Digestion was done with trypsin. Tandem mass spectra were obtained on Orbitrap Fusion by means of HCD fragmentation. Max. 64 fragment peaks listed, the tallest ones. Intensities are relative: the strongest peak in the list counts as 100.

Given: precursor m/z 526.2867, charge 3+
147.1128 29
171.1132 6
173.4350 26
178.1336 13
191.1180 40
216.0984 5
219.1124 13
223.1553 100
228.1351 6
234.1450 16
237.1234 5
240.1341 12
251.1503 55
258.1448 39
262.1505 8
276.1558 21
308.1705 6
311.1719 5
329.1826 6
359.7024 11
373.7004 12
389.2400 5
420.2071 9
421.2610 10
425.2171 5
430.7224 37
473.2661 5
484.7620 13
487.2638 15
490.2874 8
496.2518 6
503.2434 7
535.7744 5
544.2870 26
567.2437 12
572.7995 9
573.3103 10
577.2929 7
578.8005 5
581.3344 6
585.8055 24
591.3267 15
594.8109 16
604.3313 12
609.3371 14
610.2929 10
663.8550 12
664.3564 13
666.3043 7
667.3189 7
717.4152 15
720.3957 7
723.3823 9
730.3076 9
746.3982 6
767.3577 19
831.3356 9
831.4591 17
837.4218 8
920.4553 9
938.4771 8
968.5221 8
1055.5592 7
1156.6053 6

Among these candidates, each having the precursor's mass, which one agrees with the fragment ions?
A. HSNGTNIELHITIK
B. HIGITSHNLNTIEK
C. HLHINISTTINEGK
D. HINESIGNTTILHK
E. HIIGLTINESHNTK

Chosen: B (HIGITSHNLNTIEK).

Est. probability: 0.99
Fragment matches:
- 147.1128: y1
- 276.1558: y2
- 389.2400: y3
- 490.2874: y4
- 604.3313: y5
- 717.4152: y6
- 831.4591: y7
- 968.5221: y8
- 484.7620: y8^2
- 1055.5592: y9
- 1156.6053: y10
- 578.8005: y10^2
- 663.8550: y12^2
- 720.3957: y13^2
- 251.1503: b2
- 308.1705: b3
- 421.2610: b4
- 609.3371: b6
- 746.3982: b7
- 373.7004: b7^2
- 430.7224: b8^2
- 487.2638: b9^2
- 544.2870: b10^2
- 594.8109: b11^2
- 258.1448: y2-H2O
- 473.2661: y4-NH3
- 591.3267: b6-H2O
- 535.7744: b10-NH3^2
- 585.8055: b11-H2O^2
- 223.1553: a2
- 171.1132: internal IG
- 216.0984: internal NT
- 228.1351: internal NL
- 311.1719: internal LNT-H2O
- 329.1826: internal LNT
- 664.3564: y12^2 M+1